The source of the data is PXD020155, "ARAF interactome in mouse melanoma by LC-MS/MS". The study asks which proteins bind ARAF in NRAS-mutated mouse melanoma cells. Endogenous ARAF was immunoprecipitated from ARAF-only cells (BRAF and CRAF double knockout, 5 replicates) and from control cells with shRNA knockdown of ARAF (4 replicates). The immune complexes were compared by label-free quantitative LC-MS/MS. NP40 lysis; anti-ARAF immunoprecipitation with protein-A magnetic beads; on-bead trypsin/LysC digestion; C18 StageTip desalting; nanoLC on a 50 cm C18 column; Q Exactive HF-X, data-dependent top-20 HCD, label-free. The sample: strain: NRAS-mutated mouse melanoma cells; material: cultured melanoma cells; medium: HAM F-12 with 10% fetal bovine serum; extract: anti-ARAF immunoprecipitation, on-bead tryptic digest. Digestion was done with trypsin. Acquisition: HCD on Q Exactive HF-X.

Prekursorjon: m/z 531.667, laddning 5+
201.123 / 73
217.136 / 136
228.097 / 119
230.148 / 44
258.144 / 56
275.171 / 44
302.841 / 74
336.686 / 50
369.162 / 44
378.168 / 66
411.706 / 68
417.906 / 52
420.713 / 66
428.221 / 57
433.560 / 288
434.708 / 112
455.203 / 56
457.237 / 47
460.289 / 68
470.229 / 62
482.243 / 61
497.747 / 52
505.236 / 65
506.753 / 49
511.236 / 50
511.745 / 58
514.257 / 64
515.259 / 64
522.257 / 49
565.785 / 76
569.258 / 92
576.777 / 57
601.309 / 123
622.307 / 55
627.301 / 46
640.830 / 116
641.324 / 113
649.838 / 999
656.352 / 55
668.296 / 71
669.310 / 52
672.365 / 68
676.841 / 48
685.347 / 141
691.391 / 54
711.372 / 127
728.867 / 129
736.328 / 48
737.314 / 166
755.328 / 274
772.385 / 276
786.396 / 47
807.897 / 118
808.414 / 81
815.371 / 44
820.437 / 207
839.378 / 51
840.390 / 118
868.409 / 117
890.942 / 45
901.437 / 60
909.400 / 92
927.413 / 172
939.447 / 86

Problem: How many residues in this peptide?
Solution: Residue count: 26.

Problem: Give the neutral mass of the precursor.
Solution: The m/z less the proton mass (1.00728), all multiplied by 5, is 2653.299 Da.

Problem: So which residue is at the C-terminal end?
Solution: K, that is, lysine.

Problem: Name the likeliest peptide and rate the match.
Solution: ATPRPDSN[Deamidated]SLASSAPATKDNPDGKQK (prob. 90%)

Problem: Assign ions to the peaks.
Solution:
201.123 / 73 int. SL
217.136 / 136 ?
228.097 / 119 ?
230.148 / 44 int. TK
258.144 / 56 y2-NH3
275.171 / 44 y2
302.841 / 74 ?
336.686 / 50 y6++
369.162 / 44 ?
378.168 / 66 ?
411.706 / 68 ?
417.906 / 52 ?
420.713 / 66 ?
428.221 / 57 ?
433.560 / 288 y12+++
434.708 / 112 ?
455.203 / 56 b9-H2O++
457.237 / 47 y13+++
460.289 / 68 y4
470.229 / 62 ?
482.243 / 61 ?
497.747 / 52 ?
505.236 / 65 ?
506.753 / 49 y9-NH3++
511.236 / 50 ?
511.745 / 58 b10-H2O++
514.257 / 64 ?
515.259 / 64 y15+++
522.257 / 49 ?
565.785 / 76 y10++
569.258 / 92 ?
576.777 / 57 ?
601.309 / 123 y11++
622.307 / 55 ?
627.301 / 46 ?
640.830 / 116 y12-H2O++
641.324 / 113 y12-NH3++
649.838 / 999 y12++
656.352 / 55 ?
668.296 / 71 int. PRPDSN[Deamidated]
669.310 / 52 ?
672.365 / 68 y6
676.841 / 48 y13-NH3++
685.347 / 141 y13++
691.391 / 54 ?
711.372 / 127 ?
728.867 / 129 y14++
736.328 / 48 ?
737.314 / 166 ?
755.328 / 274 ?
772.385 / 276 y15++
786.396 / 47 y7
807.897 / 118 y16++
808.414 / 81 ?
815.371 / 44 ?
820.437 / 207 ?
839.378 / 51 ?
840.390 / 118 b8
868.409 / 117 ?
890.942 / 45 ?
901.437 / 60 y8
909.400 / 92 b9-H2O
927.413 / 172 b9
939.447 / 86 ?